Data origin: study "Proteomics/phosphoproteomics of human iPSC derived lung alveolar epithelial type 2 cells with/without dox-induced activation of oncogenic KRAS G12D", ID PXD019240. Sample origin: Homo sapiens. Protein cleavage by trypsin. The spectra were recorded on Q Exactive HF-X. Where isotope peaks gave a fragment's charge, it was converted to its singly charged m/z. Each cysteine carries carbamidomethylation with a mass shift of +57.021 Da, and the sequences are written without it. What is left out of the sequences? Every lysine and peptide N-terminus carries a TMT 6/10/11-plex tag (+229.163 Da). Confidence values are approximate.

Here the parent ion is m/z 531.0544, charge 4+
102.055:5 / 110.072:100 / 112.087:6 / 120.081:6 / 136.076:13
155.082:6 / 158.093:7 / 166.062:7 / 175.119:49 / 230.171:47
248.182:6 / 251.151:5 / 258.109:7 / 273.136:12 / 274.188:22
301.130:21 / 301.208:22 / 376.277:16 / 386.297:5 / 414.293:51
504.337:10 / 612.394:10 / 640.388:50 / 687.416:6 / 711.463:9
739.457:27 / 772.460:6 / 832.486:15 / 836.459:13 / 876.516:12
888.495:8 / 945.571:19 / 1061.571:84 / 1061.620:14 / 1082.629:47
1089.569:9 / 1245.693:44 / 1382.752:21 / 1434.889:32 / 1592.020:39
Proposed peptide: ALPEVHYHLGQKDR
How sure: near certain
Other possibilities: none
PTMs: only the fixed ones
Formula: C90[13C]8H155N25[15N]2O25
Calculated mass: 2120.1897 Da
Intensity explained: 67%
Bond coverage: 9 of 13
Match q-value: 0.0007
Species: Homo sapiens
Observed mass: 2120.188 Da
Stretches of unproven order: P3-E4, G10-D13
Peak annotations:
110.072,imm H
414.293,b2
640.388,b4
175.119,y1
230.171,cleaved tag
1082.629,y7
1245.693,y8
739.457,b5
301.208,b1
301.130,internal HY
1382.752,y9
945.571,y6
832.486,y5
136.076,imm Y
273.136,internal HY-CO
876.516,b6
612.394,a4
711.463,a5
158.093,y1-NH3
112.087,imm R-NH3
102.055,imm E
251.151,internal HL
386.297,a2